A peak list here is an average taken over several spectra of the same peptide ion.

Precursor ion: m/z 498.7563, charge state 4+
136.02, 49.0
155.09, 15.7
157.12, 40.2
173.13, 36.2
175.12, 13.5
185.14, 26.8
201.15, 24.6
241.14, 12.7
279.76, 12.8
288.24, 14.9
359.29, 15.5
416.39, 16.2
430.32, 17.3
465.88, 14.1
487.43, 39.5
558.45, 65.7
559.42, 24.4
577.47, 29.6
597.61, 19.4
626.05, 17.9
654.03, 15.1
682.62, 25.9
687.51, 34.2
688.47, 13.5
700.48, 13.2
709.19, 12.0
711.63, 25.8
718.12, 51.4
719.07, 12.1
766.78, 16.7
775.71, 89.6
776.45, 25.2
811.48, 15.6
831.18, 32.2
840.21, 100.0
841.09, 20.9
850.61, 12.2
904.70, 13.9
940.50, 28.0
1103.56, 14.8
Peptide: LAEEDALRDEYEAALRK - very high, 99%
PTMs: none; Monoisotopic mass: 1990.9960 Da; Bond coverage: 10 of 16; Order not shown by the fragments: L1-A2, D5-A6, R8-E10, L15-K17
Fragment ions:
840.21 y14 2+
775.71 y13 2+
558.45 y5
718.12 y12 2+ or b12 2+
136.02 immonium Y
157.12 a2
487.43 y4
687.51 y6
831.18 y14-H2O 2+
185.14 b2
682.62 y11 2+
559.42 y5 iso1
626.05 y10 2+
416.39 y3
904.70 y15 2+
688.47 y6 iso1
279.76 y5 2+ or b5 2+
850.61 y7

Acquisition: The specimen is from Zea mays. Frag. method: HCD. Fragments were measured at unit resolution, so match them within 0.5 m/z.